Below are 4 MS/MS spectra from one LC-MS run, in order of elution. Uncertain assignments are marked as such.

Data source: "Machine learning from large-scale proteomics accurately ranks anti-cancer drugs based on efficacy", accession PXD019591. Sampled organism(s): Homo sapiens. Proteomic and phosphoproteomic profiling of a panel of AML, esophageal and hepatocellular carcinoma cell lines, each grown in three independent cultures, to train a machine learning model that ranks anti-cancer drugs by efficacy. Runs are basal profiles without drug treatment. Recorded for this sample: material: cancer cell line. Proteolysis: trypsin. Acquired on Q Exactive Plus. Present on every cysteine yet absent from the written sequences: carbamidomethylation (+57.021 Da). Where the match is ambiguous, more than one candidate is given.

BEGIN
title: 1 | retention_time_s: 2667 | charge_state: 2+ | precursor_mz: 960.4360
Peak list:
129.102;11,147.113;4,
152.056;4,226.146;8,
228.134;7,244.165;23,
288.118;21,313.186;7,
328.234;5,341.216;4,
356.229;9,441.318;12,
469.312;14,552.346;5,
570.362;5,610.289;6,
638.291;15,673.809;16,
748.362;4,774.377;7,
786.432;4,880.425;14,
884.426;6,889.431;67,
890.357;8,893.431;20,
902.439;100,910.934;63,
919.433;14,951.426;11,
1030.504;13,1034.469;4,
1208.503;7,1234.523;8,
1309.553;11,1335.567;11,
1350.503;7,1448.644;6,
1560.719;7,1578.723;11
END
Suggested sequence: KGGLLTSEEDSGFSTS[Phospho]PK (confidence 0.75) / KGGLLTSEEDSGFS[Phospho]TSPK (confidence 0.05)
Peaks accounted for, assuming the first:
129.10,y(1)-H2O
147.11,y(1)
228.13,internal GGL
244.17,y(2)
313.19,y(3)-H3PO4
328.23,a(4)
341.22,internal GGLL
356.23,b(4)
441.32,a(5)
469.31,b(5)
552.35,b(6)-H2O
570.36,b(6)
786.43,b(8)
890.36,y(8)
951.43,p-H2O^2
1030.50,b(10)
1350.50,y(12)
1578.72,b(16)-H3PO4

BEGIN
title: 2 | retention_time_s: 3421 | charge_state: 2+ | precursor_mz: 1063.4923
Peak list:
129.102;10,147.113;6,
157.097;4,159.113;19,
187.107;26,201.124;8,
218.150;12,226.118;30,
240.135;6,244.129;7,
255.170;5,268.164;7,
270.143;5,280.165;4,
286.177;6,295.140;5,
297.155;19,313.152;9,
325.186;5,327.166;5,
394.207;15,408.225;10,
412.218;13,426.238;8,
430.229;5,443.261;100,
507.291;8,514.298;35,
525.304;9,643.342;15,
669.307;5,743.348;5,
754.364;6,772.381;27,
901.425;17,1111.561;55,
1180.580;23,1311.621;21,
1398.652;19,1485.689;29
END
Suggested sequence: SVVGSLSSMS[Phospho]PLEEEAPQAK (confidence 0.98)
Molecular formula: C86H145N22O36PS
Peaks accounted for:
129.10,y(1)-H2O
147.11,y(1)
157.10,internal VG
159.11,a(2)
187.11,b(2)
201.12,y(2)-NH3
218.15,y(2)
226.12,internal PQ
244.13,internal VGS
268.16,b(3)-H2O
286.18,b(3)
297.16,internal APQ
325.19,b(4)-H2O
412.22,b(5)-H2O
426.24,y(4)-NH3
430.23,b(5)
443.26,y(4)
514.30,y(5)
525.30,b(6)-H2O
643.34,y(6)
669.31,internal PLEEEA
743.35,y(14)-H3PO4^2
772.38,y(7)
901.43,y(8)
1111.56,y(10)
1180.58,y(11)-H3PO4
1311.62,y(12)-H3PO4
1398.65,y(13)-H3PO4
1485.69,y(14)-H3PO4

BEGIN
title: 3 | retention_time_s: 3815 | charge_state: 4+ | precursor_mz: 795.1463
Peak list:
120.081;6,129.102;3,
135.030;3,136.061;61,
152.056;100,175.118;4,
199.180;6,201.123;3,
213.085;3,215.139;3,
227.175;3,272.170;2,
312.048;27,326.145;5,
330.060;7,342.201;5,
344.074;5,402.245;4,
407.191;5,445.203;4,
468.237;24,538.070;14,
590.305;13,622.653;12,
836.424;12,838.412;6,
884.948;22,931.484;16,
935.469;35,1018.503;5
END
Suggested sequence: LLDYPNNLLSAPPPDVTQLT[Phospho]PPSHDLNR (confidence 0.85)
Molecular formula: C138H218N37O47P
Peaks accounted for:
175.12,y(1)
199.18,a(2)
227.18,b(2)
326.15,internal PNN
342.20,b(3)
402.25,y(3)
407.19,internal PPPD
468.24,y(8)^2
836.42,y(15)-H3PO4^2
838.41,y(7)
884.95,y(16)-H3PO4^2
935.47,y(8)
1018.50,y(9)-H3PO4

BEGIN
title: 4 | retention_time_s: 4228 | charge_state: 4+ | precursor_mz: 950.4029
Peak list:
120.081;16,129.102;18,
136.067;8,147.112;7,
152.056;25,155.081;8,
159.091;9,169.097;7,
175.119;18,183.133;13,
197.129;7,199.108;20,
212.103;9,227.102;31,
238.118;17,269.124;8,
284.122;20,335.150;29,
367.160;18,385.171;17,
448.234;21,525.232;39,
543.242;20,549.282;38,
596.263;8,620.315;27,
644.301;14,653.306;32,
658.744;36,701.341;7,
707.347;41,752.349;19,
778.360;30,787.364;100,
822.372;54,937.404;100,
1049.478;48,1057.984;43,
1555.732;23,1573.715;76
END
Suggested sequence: LAS[Phospho]PSGSTS[Phospho]S[Phospho]GLEVVAPEGTSAPGGGPGTLDDSATICR (confidence 0.15) / LASPSGSTS[Phospho]S[Phospho]GLEVVAPEGT[Phospho]SAPGGGPGTLDDSATICR (confidence 0.10) / LAS[Phospho]PSGSTSS[Phospho]GLEVVAPEGT[Phospho]SAPGGGPGTLDDSATICR (confidence 0.05) / LASPS[Phospho]GSTS[Phospho]S[Phospho]GLEVVAPEGTSAPGGGPGTLDDSATICR (confidence 0.05)
Peaks accounted for, assuming the first:
155.08,internal PG
169.10,internal AP
175.12,y(1)
199.11,internal PE-CO
212.10,internal PGG
227.10,internal PE
269.12,internal PGGG
284.12,internal PEG
335.15,y(2)
385.17,internal PEGT
448.23,y(3)
543.24,internal PEGTSA
549.28,y(4)
596.26,y(11)-NH3^2
620.32,y(5)
644.30,y(12)-H2O^2
653.31,y(12)^2
707.35,y(6)
778.36,y(16)-H2O^2
787.36,y(16)^2
822.37,y(7)
937.40,y(8)
1049.48,y(22)-H2O^2
1555.73,y(16)-H2O
1573.72,y(16)